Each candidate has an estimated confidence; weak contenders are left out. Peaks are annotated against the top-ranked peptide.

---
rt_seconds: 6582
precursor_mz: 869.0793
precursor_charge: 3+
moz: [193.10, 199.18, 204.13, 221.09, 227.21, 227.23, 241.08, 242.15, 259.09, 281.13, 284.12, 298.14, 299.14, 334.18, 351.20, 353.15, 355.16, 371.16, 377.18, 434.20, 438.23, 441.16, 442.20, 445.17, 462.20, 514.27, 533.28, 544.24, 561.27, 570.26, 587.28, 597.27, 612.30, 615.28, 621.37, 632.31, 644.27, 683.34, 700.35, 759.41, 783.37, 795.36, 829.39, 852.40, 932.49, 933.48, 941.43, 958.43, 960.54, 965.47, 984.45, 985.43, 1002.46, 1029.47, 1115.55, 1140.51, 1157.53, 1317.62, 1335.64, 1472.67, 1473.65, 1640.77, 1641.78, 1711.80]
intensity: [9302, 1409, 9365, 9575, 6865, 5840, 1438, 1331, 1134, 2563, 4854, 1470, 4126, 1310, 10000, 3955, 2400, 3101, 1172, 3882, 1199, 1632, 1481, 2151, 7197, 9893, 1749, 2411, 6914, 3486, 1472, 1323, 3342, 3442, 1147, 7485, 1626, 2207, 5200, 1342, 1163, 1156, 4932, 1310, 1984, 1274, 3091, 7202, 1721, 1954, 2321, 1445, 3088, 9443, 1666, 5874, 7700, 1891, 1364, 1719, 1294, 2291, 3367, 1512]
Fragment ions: 204.13 y2 +GK, 351.20 y3 +F, 514.27 y4 +Y, 700.35 y5 +W, 829.39 y6 +E, 958.43 y7 +E, 1029.47 y8 +A, 1157.53 y9 +Q, 1472.67 y12 +DSI, 1640.77 y14 +PA, 1711.80 y15 +A, 221.09 b2 +GY, 334.18 b3 +I, 632.31 b6 +PSN, 795.36 b7 +Y, 965.47 b9 +VA, 1335.64 b13, 1140.51 y9-NH3, 570.26 y9-H2O 2+, 615.28 b6-NH3, 1115.55 b11-H2O, 1317.62 b13-H2O, 193.10 a2, 241.08 internal EE-H2O, 242.15 internal IQ, 259.09 internal EE, 281.13 internal PSN-H2O, 284.12 internal PAD, 299.14 internal PSN, 355.16 internal APAD, 371.16 internal PADS, 377.18 internal NYV, 445.17 internal EEW, 462.20 internal PSNY, 561.27 internal PSNYV, 612.30 internal PADSIQ, 1641.78 y14 iso1
Sequences that fit:
1) GYIPSNYVAPADSIQAEEWYFGK | 99%
Molecular formula: C122H169N27O37
Intensity explained: 73%
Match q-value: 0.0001
Taxon: Danio rerio

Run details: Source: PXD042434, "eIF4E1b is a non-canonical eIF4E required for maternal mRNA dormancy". Sample from Danio rerio. Protease used: trypsin. Dissociation method: HCD.